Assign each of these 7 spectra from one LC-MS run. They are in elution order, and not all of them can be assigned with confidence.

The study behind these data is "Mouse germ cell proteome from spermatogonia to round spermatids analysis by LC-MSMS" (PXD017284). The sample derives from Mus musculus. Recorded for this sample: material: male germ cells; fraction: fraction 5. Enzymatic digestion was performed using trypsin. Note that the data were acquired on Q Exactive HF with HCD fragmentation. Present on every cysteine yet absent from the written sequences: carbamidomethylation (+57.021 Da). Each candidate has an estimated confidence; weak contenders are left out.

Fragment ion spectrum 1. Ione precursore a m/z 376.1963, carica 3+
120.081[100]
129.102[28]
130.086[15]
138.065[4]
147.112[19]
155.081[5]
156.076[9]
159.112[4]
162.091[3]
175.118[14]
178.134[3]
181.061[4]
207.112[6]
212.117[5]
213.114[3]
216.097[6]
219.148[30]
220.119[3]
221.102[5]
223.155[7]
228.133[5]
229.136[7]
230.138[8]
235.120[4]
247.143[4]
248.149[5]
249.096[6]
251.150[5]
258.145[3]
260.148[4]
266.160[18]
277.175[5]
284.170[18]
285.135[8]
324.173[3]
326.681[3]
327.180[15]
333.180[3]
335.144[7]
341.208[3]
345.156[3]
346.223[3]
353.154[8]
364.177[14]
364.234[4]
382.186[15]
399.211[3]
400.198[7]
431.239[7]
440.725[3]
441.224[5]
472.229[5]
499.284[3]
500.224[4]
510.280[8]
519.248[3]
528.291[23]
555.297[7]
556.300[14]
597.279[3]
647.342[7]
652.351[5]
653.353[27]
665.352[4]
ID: VFSQHPFHK
P(correct): 99%
Modifications: none; Elemental formula: C54H75N15O12; Neutral mass: 1125.567 Da
Ion assignments:
ion	m/z
immonium F	120.081
a2	219.148
y1-H2O	129.102
y4	528.291
y1	147.112
y2-H2O	266.160
y2	284.170
internal HPF	382.186
y1-NH3	130.086
internal SQH	353.154
y4-H2O	510.280
internal SQH-H2O	335.144
y3	431.239
internal FSQH	500.224
y5	665.352
b2	247.143
y7²⁺	440.725
internal HPFH	519.248
y5²⁺	333.180

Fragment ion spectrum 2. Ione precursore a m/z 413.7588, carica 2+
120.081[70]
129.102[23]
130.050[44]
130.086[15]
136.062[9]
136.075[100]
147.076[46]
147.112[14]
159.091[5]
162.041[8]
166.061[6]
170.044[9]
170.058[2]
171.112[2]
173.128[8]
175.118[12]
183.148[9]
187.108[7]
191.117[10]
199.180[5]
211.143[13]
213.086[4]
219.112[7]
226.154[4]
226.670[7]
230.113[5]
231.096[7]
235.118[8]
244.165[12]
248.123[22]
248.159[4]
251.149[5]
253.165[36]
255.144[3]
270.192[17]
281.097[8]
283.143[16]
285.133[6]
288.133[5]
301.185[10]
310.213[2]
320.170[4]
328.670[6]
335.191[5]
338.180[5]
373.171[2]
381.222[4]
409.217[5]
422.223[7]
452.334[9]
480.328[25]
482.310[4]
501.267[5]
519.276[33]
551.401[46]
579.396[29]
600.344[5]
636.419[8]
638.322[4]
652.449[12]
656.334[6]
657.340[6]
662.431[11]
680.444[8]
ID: IRPIAEK
P(correct): 75%
Neutral mass: 825.503 Da
Ion assignments:
ion	m/z
b2-NH3	253.165
b4	480.328
y1-H2O	129.102
b2	270.192
y1-NH3	130.086
y1	147.112
a4	452.334
Apparently also in the isolation window: YFASIHPSSTK (3+, m/z 413.21): y2 248.159, y3 335.191, y4 422.223, y5 519.276, y6 656.334

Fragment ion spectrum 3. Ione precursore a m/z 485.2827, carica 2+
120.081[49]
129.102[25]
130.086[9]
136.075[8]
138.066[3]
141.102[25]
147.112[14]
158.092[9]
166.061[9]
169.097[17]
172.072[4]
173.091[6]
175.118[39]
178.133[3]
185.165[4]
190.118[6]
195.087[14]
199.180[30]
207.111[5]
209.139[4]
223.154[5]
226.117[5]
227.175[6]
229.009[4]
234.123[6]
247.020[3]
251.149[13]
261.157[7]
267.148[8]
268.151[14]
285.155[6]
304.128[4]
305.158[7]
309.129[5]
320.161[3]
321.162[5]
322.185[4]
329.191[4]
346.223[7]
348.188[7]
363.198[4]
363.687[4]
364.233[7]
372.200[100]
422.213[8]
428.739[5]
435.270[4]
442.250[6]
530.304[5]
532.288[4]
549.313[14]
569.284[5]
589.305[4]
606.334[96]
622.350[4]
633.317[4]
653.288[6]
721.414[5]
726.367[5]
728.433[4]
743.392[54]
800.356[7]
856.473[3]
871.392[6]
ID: LIHGNLFR
P(correct): 99%
Modifications: none; Elemental formula: C45H72N14O10; Neutral mass: 968.551 Da
Ion assignments:
ion	m/z
y6²⁺	372.200
y5	606.334
y6	743.392
immonium F	120.081
y1	175.118
a2	199.180
b5²⁺	268.151
internal HG	195.087
y4	549.313
internal IH	251.149
y1-NH3	158.092
internal IHGN	422.213
b3	364.233
y2-NH3	305.158
internal LF	261.157
b3-H2O	346.223
b2	227.175
internal GNL	285.155
y6-NH3	726.367
internal HGN	309.129
y7²⁺	428.739
internal IH-CO	223.154
y3	435.270
y4-NH3	532.288
y6-NH3²⁺	363.687
internal GN	172.072
y2	322.185
y5-NH3	589.305
y7	856.473

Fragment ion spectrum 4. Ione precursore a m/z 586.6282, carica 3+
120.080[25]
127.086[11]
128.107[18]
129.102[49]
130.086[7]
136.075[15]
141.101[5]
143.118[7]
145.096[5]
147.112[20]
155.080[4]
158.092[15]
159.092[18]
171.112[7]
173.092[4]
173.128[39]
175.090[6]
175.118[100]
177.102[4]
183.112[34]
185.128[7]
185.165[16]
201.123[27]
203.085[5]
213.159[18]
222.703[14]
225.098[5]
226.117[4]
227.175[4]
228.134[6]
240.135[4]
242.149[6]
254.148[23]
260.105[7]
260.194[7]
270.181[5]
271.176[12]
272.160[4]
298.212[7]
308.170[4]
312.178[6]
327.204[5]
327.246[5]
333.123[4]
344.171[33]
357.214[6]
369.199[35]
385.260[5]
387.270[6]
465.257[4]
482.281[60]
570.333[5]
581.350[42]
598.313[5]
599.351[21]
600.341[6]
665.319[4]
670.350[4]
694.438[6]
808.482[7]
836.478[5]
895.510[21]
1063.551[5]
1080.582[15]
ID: VTAM[Oxidation]QMGQSNLVLGHR
P(correct): 85%
Runners-up: VTAMQM[Oxidation]GQSNLVLGHR [15%]
The fragments leave the site open.
Modifications: oxidation on M4; Elemental formula: C72H124N24O23S2; Neutral mass: 1756.863 Da
Ion assignments under the best match:
ion	m/z
y1	175.118
y4	482.281
y5	581.350
a2	173.128
y3	369.199
b2-H2O	183.112
b2	201.123
b3-H2O	254.148
y8	895.510
internal LV	213.159
internal LV-CO	185.165
y10	1080.582
y1-NH3	158.092
internal QM	260.105
y7	808.482
internal LG	171.112
internal LG-CO	143.118
y2	312.178
internal NL	228.134
y6	694.438
internal TA-CO	145.096
internal NLV	327.204
y10-NH3	1063.551
internal VLG	270.181
internal TA-H2O	155.080
internal TA	173.092
y12²⁺	670.350
b3	272.160
internal LGH	308.170
y4-NH3	465.257

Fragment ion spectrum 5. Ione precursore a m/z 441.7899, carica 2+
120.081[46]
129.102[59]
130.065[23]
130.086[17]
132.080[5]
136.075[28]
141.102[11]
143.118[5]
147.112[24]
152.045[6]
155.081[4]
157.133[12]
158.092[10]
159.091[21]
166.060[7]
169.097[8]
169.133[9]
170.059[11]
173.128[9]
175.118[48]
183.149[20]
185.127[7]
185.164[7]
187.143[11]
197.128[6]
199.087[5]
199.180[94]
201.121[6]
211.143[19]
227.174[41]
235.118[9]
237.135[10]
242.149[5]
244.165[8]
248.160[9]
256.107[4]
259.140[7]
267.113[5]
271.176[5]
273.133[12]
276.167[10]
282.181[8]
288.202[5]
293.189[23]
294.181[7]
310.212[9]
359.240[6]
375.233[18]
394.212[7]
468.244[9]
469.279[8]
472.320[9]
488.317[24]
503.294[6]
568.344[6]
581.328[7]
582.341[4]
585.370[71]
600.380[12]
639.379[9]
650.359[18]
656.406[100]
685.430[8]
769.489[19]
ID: IIAPLVTR
P(correct): 99%
Modifications: none; Elemental formula: C41H75N11O10; Neutral mass: 881.565 Da
Ion assignments:
ion	m/z
y6	656.406
a2	199.180
y5	585.370
y1	175.118
b2	227.174
y4	488.317
y5²⁺	293.189
internal PL-CO	183.149
y7	769.489
internal PL	211.143
y3	375.233
internal IA-CO	157.133
internal AP-CO	141.102
y1-NH3	158.092
y2	276.167
internal VT-CO	173.128
internal PLV	310.212
y6-NH3	639.379
internal IAP	282.181
internal AP	169.097
internal IA	185.127
y2-NH3	259.140
internal VT	201.121
y5-NH3	568.344

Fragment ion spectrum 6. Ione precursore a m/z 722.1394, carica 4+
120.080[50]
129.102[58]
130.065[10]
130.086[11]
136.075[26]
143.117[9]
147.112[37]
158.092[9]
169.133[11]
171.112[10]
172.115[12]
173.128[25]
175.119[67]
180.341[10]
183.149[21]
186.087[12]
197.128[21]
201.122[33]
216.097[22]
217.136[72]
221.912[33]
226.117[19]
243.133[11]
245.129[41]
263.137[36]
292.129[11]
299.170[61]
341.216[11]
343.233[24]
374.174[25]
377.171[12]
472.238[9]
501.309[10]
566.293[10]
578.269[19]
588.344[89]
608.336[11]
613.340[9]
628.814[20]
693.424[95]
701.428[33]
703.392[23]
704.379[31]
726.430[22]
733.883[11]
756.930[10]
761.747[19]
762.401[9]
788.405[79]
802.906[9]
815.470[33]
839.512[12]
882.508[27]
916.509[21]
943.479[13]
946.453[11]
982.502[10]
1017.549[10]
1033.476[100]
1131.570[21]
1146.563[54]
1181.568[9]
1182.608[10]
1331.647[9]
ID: KHLAYLIADQGQTLGTGTTTNLSQVVR
P(correct): 90%
Modifications: none; Elemental formula: C125H209N37O41; Neutral mass: 2884.528 Da
Ion assignments:
ion	m/z
y5	588.344
y1	175.119
y7	815.470
y6	701.428
immonium Y	136.075
internal GTG	216.097
b6	726.430
y8	916.509
b7	839.512
y4	501.309
y9	1017.549
b5	613.340
y1-NH3	158.092

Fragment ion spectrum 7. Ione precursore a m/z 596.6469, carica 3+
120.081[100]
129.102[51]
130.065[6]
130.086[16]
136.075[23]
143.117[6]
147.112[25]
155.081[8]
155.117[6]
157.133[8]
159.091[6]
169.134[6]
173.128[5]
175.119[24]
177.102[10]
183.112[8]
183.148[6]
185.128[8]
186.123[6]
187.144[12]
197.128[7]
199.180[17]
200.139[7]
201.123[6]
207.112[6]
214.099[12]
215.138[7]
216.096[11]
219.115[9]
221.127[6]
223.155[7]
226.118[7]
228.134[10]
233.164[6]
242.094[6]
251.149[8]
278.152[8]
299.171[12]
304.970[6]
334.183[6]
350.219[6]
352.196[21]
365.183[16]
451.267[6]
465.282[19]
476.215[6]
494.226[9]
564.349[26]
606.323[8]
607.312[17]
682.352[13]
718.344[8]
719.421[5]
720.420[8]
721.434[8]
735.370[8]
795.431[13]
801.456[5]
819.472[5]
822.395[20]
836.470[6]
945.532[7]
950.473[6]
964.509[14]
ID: ITHLVPGTFSQLESMK
P(correct): 99%
Modifications: none; Elemental formula: C80H130N20O24S; Neutral mass: 1786.919 Da
Ion assignments:
ion	m/z
immonium F	120.081
y1-H2O	129.102
b5	564.349
y1	147.112
b3	352.196
y7	822.395
b4	465.282
y5	607.312
y1-NH3	130.086
y3	365.183
a2	187.144
internal SQ	216.096
y4	494.226
internal PG	155.081
y6-NH3	718.344
y6	735.370
internal HL	251.149
y2	278.152
internal HL-CO	223.155
b2-H2O	197.128
b2	215.138
internal THLV	451.267
internal HLV	350.219
y4-H2O	476.215
b3-H2O	334.183
b8-H2O	801.456
b8	819.472